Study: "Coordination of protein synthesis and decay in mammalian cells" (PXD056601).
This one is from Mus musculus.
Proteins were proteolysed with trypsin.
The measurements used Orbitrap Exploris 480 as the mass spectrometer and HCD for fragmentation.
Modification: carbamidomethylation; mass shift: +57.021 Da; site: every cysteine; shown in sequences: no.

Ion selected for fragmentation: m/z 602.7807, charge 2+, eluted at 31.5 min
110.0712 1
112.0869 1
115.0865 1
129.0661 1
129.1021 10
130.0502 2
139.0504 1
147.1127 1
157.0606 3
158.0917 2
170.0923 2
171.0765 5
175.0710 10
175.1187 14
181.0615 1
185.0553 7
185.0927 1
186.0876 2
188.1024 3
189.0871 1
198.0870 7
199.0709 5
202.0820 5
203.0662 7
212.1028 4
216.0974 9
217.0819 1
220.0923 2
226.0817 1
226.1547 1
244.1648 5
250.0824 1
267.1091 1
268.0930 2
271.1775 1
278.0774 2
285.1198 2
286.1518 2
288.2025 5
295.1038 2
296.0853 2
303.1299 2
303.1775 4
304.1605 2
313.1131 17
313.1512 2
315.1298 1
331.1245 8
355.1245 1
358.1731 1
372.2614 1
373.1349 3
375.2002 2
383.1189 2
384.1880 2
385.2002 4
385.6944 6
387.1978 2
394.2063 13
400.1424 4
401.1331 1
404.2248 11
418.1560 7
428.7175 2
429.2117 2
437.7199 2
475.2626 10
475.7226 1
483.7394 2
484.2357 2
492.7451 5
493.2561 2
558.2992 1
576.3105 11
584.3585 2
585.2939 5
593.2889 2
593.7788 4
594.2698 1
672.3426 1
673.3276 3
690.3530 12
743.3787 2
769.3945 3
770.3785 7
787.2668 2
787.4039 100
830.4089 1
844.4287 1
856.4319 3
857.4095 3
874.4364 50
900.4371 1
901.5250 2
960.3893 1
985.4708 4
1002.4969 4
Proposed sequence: DSQSPNTATQR
Confidence: 0.99
Modifications: none; Chemical formula: C46H77N17O21; Calculated mass: 1203.5480 Da; Intensity explained: 77%; Source protein: Transportin-2 (Tnpo2, Q99LG2); Location: 19-29
Marked peaks: y_1 (175.1187) | y_2 (303.1775) | y_3 (404.2248) | y_4 (475.2626) | y_5 (576.3105) | y_6 (690.3530) | y_7 (787.4039) | y_7(2+) (394.2063) | y_8 (874.4364) | y_8(2+) (437.7199) | y_9 (1002.4969) | b_2 (203.0662) | b_3 (331.1245) | b_4 (418.1560) | y_1-17 (158.0917) | y_2-17 (286.1518) | y_3-17 (387.1978) | y_5-18 (558.2992) | y_6-18 (672.3426) | y_6-17 (673.3276) | y_7-18 (769.3945) | y_7-17 (770.3785) | y_7-18(2+) (385.2002) | y_7-17(2+) (385.6944) | y_8-18 (856.4319) | y_8-17 (857.4095) | y_8-18(2+) (428.7175) | y_8-17(2+) (429.2117) | y_9-17 (985.4708) | y_9-18(2+) (492.7451) | b_2-18 (185.0553) | b_3-18 (313.1131) | b_4-18 (400.1424) | b_4-17 (401.1331) | a_2 (175.0710) | a_3 (303.1299) | precursor-18(2+) (593.7788) | precursor-17(2+) (594.2698) | internal-SP (185.0927) | internal-SQ-28 (188.1024) | internal-SQ-18 (198.0870) | internal-PN (212.1028) | internal-SQ (216.0974) | internal-QSP (313.1512) | internal-PNTA (384.1880) | immonium R-17 (112.0869)